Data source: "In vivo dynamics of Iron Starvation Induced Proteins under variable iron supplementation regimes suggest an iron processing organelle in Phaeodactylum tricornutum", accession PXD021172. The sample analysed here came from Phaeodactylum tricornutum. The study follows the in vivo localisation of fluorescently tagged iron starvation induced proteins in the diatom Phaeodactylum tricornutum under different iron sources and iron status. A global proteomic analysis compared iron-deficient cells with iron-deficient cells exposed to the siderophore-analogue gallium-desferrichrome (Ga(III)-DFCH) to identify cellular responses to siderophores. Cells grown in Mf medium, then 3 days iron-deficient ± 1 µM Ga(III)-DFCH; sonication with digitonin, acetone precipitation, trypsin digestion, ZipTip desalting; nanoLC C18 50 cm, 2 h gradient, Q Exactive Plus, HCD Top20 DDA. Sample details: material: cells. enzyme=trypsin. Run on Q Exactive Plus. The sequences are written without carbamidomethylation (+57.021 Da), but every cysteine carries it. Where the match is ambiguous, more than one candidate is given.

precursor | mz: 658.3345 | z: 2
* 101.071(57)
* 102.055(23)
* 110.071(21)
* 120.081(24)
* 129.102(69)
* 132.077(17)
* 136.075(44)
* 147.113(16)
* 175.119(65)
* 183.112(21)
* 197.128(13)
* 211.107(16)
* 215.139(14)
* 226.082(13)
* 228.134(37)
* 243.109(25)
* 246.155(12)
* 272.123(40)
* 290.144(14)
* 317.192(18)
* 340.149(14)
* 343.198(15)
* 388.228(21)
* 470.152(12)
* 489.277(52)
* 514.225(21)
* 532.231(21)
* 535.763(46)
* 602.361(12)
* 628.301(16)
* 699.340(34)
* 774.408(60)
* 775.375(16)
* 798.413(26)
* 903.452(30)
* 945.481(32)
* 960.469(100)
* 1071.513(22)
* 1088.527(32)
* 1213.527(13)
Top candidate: INQGEDGLTAAAR
Estimated probability: 99%
PTMs: none
Molecular formula: C53H90N18O21
Precursor error: +1.3 ppm
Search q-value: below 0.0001
Identified fragments: [(101.071, "Imm-Q"), (102.055, "Imm-E"), (175.119, "y1"), (197.128, "internal LT-H2O"), (211.107, "b2-NH3"), (215.139, "internal LT"), (228.134, "b2"), (243.109, "internal NQ"), (246.155, "y2"), (317.192, "y3"), (343.198, "internal GLTA"), (388.228, "y4"), (489.277, "y5"), (535.763, "y11-H2O(2+)"), (602.361, "y6"), (774.408, "y8"), (903.452, "y9"), (960.469, "y10"), (1071.513, "y11-NH3"), (1088.527, "y11")]